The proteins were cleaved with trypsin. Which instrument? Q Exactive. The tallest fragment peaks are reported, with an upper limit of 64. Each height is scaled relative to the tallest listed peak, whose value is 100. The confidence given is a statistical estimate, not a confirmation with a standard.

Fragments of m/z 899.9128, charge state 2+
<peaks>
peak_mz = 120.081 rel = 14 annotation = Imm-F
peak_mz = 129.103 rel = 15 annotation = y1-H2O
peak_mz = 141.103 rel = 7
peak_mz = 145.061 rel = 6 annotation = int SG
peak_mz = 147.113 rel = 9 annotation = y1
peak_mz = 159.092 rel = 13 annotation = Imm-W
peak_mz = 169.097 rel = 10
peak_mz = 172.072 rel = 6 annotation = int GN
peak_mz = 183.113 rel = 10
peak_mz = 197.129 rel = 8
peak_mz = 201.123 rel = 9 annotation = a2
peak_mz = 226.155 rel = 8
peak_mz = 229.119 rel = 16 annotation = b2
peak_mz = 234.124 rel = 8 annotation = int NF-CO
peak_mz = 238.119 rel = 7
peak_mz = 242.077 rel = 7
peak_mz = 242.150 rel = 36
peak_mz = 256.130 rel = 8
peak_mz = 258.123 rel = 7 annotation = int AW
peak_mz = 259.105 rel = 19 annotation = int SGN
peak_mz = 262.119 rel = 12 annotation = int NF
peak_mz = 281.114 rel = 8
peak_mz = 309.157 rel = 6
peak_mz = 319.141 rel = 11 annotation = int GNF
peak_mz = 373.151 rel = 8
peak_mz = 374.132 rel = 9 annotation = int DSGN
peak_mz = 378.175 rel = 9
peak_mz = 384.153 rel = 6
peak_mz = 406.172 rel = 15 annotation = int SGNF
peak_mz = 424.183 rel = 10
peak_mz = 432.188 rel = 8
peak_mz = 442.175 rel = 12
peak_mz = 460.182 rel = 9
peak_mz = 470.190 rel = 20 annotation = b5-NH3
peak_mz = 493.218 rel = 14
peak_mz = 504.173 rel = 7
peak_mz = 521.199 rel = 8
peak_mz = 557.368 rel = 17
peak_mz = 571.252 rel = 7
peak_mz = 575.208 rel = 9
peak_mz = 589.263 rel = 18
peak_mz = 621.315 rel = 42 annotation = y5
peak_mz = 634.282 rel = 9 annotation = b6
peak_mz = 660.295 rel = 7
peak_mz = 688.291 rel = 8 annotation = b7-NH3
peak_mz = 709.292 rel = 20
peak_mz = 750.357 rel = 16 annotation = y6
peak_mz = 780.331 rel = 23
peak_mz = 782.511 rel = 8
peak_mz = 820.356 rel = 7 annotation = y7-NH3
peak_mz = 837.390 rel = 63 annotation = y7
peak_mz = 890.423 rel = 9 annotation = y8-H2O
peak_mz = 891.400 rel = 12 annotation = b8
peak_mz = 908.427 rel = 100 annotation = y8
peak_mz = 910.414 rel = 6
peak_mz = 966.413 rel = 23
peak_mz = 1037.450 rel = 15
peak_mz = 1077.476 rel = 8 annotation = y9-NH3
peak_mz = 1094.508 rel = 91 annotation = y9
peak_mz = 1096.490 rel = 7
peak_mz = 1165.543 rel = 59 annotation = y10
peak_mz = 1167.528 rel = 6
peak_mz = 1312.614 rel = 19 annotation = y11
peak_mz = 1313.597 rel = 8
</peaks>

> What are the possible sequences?
LDSGNFAWASEGC(+57.02)TRK
Posterior probability: 99%
Alternative assignments: none found

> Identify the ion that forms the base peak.
The peak at m/z 908.427 is the ion y8, which here means the last 8 residues (ASEGCTRK), charge 1+.

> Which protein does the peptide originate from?
40S ribosomal protein S8 (NCU08500, V5IPM8), residues 60 to 75.

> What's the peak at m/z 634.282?
m/z 634.282 represents b6, namely the first 6 residues (LDSGNF), charge 1+.

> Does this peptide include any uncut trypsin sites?
The peptide has 1, after R15.